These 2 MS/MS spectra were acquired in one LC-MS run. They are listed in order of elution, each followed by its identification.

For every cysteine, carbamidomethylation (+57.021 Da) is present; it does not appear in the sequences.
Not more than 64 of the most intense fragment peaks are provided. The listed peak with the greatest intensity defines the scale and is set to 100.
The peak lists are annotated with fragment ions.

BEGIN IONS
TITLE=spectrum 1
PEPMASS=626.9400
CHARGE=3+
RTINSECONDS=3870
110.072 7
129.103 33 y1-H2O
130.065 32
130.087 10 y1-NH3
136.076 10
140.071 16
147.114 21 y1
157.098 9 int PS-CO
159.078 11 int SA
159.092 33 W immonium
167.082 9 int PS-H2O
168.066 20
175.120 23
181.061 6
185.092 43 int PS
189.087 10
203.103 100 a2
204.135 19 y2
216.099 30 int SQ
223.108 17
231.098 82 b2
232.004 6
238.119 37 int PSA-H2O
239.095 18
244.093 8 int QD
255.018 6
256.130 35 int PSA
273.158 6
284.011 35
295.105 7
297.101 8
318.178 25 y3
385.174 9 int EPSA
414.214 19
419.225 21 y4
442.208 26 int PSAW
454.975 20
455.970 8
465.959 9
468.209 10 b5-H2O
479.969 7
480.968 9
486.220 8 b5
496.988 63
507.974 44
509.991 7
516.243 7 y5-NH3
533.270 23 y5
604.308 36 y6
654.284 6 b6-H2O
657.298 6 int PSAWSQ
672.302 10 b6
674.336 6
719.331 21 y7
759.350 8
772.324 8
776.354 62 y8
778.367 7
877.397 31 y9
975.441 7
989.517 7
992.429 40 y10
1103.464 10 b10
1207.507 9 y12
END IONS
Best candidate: TEPSAWSQDTGDANTNGK, probability 99%
Molecular formula: C76H115N23O33; Theoretical neutral mass: 1877.8028 Da; Precursor error: -2.4 ppm; Bonds covered: 13 of 17; Protein match: Protein LYRIC (MTDH, Q86UE4); Location: 317-334

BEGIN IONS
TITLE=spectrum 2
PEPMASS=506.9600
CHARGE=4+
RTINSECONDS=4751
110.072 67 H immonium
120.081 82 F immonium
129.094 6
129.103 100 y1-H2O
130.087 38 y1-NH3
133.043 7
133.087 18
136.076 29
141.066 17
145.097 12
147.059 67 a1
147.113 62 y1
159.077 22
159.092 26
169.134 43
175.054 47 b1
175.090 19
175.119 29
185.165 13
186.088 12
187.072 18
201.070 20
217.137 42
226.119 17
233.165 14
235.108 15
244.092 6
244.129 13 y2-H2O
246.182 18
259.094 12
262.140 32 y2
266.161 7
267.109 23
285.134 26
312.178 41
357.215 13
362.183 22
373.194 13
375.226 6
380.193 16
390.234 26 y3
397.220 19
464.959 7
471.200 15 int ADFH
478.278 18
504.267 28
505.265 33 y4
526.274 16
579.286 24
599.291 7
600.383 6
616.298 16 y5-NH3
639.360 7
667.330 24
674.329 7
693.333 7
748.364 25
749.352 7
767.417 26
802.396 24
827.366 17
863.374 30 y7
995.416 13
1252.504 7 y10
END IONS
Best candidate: (+43.01)-MADFHKEEMDDQDKDK, probability 90%
Molecular formula: C82H125N23O33S2; Theoretical neutral mass: 2023.8252 Da; Precursor error: -7.0 ppm; Bonds covered: 7 of 15; Protein match: Thyroid hormone receptor-associated protein 3 (THRAP3, Q9Y2W1); Location: 422-437

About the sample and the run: Biological source: Homo sapiens. Recorded for this sample: strain: HEK293T; material: cells; method: Q Exactive, data-dependent MS/MS. The sample was digested using trypsin. The experiment used HCD for fragmentation.